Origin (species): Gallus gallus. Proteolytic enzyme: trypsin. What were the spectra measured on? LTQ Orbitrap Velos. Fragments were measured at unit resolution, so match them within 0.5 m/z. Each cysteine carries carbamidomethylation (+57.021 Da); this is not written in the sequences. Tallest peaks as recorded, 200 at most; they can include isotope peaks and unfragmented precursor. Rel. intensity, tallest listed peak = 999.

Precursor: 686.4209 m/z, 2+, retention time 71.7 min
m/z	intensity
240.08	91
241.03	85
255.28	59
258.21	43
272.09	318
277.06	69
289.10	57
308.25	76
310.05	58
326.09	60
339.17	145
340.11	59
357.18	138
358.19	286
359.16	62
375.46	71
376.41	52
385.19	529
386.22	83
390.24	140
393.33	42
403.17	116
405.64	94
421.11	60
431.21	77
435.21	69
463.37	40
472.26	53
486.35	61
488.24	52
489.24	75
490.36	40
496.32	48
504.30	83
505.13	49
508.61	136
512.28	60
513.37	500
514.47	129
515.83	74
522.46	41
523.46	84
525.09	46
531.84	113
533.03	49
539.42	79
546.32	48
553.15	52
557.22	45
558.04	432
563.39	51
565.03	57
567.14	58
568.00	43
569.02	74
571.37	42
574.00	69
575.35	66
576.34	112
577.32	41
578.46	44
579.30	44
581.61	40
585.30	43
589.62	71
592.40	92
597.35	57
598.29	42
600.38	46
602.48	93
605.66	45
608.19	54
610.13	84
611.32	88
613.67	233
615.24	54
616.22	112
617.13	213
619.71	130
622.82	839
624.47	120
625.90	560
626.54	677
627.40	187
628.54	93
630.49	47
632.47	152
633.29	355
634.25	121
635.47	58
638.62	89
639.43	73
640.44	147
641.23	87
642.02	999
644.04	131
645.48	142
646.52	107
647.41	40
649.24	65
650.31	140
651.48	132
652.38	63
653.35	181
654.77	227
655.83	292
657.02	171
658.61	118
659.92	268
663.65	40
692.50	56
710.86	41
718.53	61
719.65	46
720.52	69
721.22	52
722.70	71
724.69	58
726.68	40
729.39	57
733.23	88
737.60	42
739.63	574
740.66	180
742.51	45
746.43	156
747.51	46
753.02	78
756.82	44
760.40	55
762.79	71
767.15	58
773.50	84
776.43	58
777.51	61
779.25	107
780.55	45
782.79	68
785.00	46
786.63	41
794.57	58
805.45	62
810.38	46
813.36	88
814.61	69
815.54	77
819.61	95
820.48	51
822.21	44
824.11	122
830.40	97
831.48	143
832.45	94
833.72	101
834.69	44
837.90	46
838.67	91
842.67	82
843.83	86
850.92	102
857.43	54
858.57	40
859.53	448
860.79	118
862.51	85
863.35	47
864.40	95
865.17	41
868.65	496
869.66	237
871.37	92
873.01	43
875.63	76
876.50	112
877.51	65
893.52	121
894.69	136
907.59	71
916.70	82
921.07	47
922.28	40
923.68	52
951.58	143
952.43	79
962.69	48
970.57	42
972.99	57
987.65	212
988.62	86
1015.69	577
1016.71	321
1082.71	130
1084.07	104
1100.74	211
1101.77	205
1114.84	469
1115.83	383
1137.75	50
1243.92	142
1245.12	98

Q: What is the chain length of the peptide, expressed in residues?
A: 11 residues in total.

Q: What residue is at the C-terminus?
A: Residue: arginine (R).

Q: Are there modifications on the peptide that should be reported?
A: No.

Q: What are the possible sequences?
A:
* KEVFELLKIPR - 99%

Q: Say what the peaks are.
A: b2 = 258.21 | y2 = 272.09 | b3-H2O = 339.17 | b3 = 357.18 | y3 = 385.19 | y3 13C = 386.22 | b4-H2O = 486.35 | b4 = 504.30 | y8 2+ = 508.61 | y4 = 513.37 | y4 13C = 514.47 | y9 2+ = 558.04 | y10 2+ = 622.82 | y5 = 626.54 | y5 13C = 627.40 | b5 = 633.29 | b5 13C = 634.25 | y6 = 739.63 | y6 13C = 740.66 | b6 = 746.43 | b6 13C = 747.51 | b7 = 859.53 | y7 = 868.65 | y7 13C = 869.66 | b8 = 987.65 | b8 13C = 988.62 | y8 = 1015.69 | y8 13C = 1016.71 | b9-H2O = 1082.71 | b9 = 1100.74 | y9 = 1114.84 | y9 13C = 1115.83 | y10 = 1243.92 | y10 13C = 1245.12

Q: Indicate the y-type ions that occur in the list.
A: y2, y3, y4, y5, y6, y7, y8, y9 and y10.

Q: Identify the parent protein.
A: Uromodulin (UMOD, A0A8V0ZX78), residues 99 to 109 (other genes whose proteins hold it: 1).

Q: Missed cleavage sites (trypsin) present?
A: The enzyme failed to cut after K1 and K8, giving a count of 2.